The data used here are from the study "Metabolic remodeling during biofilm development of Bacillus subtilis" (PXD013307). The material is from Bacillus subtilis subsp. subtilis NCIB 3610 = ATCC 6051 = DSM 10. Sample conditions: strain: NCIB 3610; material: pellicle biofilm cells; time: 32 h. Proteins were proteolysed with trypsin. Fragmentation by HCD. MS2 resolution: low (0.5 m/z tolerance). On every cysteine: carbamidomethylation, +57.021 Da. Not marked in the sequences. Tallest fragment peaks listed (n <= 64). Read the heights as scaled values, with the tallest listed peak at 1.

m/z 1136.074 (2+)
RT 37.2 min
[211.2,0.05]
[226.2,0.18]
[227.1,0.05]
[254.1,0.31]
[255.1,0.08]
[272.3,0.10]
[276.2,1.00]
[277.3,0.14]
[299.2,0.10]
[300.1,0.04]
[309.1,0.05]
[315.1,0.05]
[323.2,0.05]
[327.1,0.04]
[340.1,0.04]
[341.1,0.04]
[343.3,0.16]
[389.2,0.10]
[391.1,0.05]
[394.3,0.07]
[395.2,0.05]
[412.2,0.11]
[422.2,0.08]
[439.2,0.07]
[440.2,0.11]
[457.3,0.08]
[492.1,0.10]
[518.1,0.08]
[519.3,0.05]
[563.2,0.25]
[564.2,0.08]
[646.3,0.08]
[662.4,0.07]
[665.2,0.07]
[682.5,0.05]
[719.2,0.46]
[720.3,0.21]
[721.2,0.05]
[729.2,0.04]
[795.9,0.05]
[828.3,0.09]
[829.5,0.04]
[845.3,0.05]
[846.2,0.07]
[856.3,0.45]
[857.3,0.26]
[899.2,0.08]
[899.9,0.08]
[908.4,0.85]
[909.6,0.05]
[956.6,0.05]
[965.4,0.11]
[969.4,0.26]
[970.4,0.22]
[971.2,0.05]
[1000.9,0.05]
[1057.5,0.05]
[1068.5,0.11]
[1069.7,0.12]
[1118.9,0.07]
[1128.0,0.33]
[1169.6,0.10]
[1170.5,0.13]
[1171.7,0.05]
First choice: GTLANPQYEQTVIHGVATDTR
Probability correct: 99%
Molecular formula: C97H155N29O34
Calculated mass: 2270.1291 Da
Share of listed intensity explained: 69%
Backbone bonds with an ion: 15 of 20
Source protein: UDP-N-acetylmuramoyl-tripeptide--D-alanyl-D-alanine ligase (murF, P96613)
Residues: 15-35
Protein's organism: Bacillus subtilis
Precursor neutral mass: 2270.133 Da
Order not fixed by the main ion series: G1-L3, P6-Q7, E9-Q10, T20-R21
Peak labels: {"y2": 276.2, "y3": 391.1, "y4": 492.1, "y5": 563.2, "y6": 662.4, "y7": 719.2, "y8": 856.3, "y9": 969.4, "y10": 1068.5, "y11": 1169.6, "y16^2": 908.4, "y17^2": 965.4, "b3": 272.3, "b4": 343.3, "b5": 457.3, "b7": 682.5, "b8": 845.3, "b3-18": 254.1, "b5-18": 439.2, "b5-17": 440.2, "b7-17": 665.2, "b8-17": 828.3, "a4": 315.1, "precursor-17^2": 1128.0, "y5 M+1": 564.2, "y7 M+1": 720.3, "b8-17 M+1": 829.5, "y8 M+1": 857.3}